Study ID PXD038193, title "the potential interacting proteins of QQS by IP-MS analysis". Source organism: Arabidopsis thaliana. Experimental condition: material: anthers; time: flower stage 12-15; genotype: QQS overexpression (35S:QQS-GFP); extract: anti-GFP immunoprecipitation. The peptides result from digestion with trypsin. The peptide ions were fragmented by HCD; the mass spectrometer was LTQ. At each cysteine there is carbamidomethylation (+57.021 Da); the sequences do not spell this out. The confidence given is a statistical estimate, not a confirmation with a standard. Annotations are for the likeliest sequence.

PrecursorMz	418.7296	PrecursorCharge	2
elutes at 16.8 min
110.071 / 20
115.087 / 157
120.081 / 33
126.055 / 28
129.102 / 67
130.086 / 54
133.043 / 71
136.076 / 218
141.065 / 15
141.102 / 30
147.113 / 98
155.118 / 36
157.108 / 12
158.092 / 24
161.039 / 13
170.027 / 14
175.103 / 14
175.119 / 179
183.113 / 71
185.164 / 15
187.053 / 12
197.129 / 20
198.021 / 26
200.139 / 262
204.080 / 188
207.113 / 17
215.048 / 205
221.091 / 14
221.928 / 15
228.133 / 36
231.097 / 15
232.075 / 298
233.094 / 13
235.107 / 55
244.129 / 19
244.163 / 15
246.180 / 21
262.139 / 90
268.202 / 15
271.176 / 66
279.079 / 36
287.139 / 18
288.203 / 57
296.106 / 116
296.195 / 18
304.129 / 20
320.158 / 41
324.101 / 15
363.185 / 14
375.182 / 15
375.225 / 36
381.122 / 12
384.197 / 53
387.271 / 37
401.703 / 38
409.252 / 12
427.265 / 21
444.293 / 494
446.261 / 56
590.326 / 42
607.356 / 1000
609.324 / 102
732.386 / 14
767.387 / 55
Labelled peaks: 129.102 = y1-H2O | 130.086 = y1-NH3 | 136.076 = Y immonium | 147.113 = y1 | 200.139 = a2 | 228.133 = b2 | 244.129 = y2-H2O | 262.139 = y2 | 375.225 = y3 | 446.261 = y4 | 609.324 = y5
Potential peptides: {"NIYAIDK": "high"}
Calculated monoisotopic mass: 835.4440 Da | Share of listed intensity explained: 21% | Bond coverage: 5 of 6 | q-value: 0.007 | Measured neutral mass: 835.445 Da